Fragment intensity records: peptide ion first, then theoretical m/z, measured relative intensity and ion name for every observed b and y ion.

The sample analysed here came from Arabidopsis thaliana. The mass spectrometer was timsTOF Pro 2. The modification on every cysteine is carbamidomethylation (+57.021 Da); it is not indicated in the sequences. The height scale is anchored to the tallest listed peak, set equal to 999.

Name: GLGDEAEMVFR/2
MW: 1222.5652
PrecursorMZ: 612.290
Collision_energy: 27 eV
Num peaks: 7
552.296 867 y4
681.339 610 y5
752.376 735 y6
881.419 691 y7
902.392 419 b9
996.445 551 y8
1053.467 999 y9

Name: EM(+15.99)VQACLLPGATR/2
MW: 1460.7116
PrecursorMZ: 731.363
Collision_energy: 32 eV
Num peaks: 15
276.167 445 y2
277.085 999 b2
376.154 537 b3
501.278 974 y5
575.249 823 b5
614.362 747 y6
727.446 730 y7
735.280 848 b6
848.364 705 b7
887.477 529 y8
958.514 672 y9
961.448 210 b8
1086.572 571 y10
1185.641 403 y11
1186.559 898 b11

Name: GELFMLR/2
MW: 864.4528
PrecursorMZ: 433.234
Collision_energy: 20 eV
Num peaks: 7
288.203 250 y2
300.155 189 b3
419.243 372 y3
566.312 999 y4
578.264 153 b5
679.396 544 y5
808.439 183 y6

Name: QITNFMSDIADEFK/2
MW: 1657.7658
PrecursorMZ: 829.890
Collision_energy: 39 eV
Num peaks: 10
538.251 999 y4
722.372 483 y6
822.381 668 b7
837.399 415 y7
924.431 180 y8
937.408 118 b8
1055.471 320 y9
1202.540 152 y10
1316.583 376 y11
1417.630 623 y12

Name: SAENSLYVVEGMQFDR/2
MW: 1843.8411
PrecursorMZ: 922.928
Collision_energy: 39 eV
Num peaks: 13
402.162 197 b4
489.194 333 b5
565.273 689 y4
602.278 386 b6
753.335 394 y6
765.341 295 b7
864.410 900 b8
882.377 802 y7
981.446 719 y8
1080.514 999 y9
1092.521 741 b10
1243.578 492 y10
1356.662 477 y11

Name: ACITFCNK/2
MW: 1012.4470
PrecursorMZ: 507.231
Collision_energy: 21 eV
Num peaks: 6
232.075 685 b2
421.186 710 y3
568.255 558 y4
669.302 744 y5
753.306 220 b6
782.387 999 y6

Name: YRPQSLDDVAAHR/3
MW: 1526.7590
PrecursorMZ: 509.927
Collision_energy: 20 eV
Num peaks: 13
383.215 628 y3
454.252 607 y4
488.230 999 b8++
492.249 52 y9++
545.283 445 b4
553.320 706 y5
604.805 518 y11++
632.315 52 b5
668.347 523 y6
783.374 486 y7
860.426 63 b7
975.453 429 b8
1145.559 403 b10

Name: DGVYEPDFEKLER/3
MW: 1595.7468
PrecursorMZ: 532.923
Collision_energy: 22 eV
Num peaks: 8
272.124 688 b3
468.743 579 y7++
517.269 999 y8++
545.341 392 y4
663.322 473 y10++
712.856 659 y11++
936.479 425 y7
1033.531 674 y8

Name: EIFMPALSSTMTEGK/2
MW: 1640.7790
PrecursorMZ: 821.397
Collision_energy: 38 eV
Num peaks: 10
243.134 958 b2
390.202 829 b3
565.265 496 y5
689.333 333 b6
753.345 999 y7
840.377 584 y8
953.461 666 y9
1121.551 741 y11
1252.591 306 y12
1399.660 482 y13

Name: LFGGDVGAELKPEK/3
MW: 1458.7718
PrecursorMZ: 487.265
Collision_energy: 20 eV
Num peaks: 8
485.782 299 y9++
571.806 999 y11++
600.317 844 y12++
614.387 208 y5
673.851 473 y13++
814.467 208 y7
871.488 430 y8
970.557 348 y9

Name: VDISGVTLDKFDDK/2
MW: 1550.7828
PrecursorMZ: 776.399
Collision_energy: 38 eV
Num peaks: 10
262.140 999 y2
377.167 541 y3
524.235 465 y4
652.330 375 y5
767.357 534 y6
981.489 493 y8
1028.562 618 b10
1080.557 389 y9
1137.579 416 y10
1175.631 597 b11

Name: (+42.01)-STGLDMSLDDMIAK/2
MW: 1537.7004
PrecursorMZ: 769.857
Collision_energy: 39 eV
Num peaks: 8
288.119 464 b3
692.328 50 y6
805.412 409 y7
892.444 999 y8
1023.485 397 y9
1138.512 304 y10
1251.596 298 y11
1308.617 541 y12

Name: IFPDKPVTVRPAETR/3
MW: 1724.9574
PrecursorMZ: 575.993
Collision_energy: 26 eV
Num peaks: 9
276.167 527 y2
465.262 118 y8++
473.239 354 b4
563.322 838 y10++
573.299 620 y5
577.340 999 b10++
627.370 502 y11++
684.883 881 y12++
733.410 856 y13++

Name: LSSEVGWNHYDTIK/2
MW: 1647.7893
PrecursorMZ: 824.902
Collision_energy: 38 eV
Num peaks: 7
476.271 565 y4
639.335 761 y5
759.367 893 b7
776.394 999 y6
890.437 450 y7
1076.516 549 y8
1133.537 778 y9